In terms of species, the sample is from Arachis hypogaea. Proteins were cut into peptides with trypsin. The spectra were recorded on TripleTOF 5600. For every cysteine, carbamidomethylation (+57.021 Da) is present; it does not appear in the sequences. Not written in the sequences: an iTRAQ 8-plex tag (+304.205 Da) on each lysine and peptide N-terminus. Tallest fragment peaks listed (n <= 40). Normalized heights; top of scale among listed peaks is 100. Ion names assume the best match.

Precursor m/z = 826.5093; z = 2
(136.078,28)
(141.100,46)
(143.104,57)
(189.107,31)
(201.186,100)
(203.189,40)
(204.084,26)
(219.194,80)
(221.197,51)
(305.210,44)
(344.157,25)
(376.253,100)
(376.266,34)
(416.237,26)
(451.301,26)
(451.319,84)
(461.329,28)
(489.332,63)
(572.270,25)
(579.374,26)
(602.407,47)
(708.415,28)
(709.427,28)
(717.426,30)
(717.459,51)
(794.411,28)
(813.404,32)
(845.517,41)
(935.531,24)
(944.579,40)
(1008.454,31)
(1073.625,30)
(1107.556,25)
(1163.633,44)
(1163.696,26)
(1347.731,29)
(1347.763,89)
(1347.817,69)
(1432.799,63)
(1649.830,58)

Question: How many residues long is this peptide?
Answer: The peptide has 9 residues.

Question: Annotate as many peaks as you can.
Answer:
| m/z | ion |
|---|---|
| 305.210 | whole tag |
| 376.253 | b1 |
| 451.319 | y1 |
| 489.332 | b2 |
| 579.374 | y2 |
| 602.407 | b3 |
| 708.415 | y3 |
| 845.517 | b5 |
| 935.531 | y5 |
| 944.579 | b6 |
| 1073.625 | b7 |

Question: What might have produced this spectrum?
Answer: AILDQVEQK (prob. 99%)

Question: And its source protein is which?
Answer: Stilbene synthase 1 (P20178), residues 308 to 316 (shared; other genes: 42).

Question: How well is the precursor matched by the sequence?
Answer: The expected m/z is 826.4956, making the error +16.6 ppm.

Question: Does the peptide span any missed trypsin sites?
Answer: Missed cleavages: none.

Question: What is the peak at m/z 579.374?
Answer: m/z 579.374 is identified as y2, representing the last 2 residues (QK), charge 1+.